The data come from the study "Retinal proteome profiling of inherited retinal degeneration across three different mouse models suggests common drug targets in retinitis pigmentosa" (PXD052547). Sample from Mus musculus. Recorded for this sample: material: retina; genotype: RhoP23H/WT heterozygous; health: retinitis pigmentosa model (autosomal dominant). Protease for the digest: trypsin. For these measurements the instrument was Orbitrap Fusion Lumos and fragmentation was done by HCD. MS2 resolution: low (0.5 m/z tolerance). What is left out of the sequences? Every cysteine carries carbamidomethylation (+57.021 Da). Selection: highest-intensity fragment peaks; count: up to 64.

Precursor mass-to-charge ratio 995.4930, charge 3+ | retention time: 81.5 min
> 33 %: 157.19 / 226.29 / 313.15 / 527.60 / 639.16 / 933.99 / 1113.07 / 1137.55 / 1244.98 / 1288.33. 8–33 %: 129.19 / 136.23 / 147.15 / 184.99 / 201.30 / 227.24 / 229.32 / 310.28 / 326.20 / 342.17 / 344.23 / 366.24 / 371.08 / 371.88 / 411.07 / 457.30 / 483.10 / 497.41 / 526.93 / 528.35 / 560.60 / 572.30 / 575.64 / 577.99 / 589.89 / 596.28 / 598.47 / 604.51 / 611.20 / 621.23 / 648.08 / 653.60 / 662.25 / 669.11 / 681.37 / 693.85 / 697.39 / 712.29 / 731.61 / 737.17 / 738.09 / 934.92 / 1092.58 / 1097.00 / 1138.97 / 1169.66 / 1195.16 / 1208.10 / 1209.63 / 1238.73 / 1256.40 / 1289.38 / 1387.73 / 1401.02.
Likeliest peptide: ALPQSVDPLDIETVEAVN[+0.9840]WGLDSYSHK
Probability correct: 75%
Not ruled out: none
Peaks accounted for:
mz,ion
129.19,y1-H2O
136.23,Y immonium
147.15,y1
157.19,a2
184.99,b2
371.08,y3
497.41,b5
596.28,b6
604.51,y10++
621.23,y5
681.37,b13-H2O++
1092.58,y9
1137.55,y20++
1195.16,y21++
1244.98,y22++
1288.33,y23++
1401.02,y25++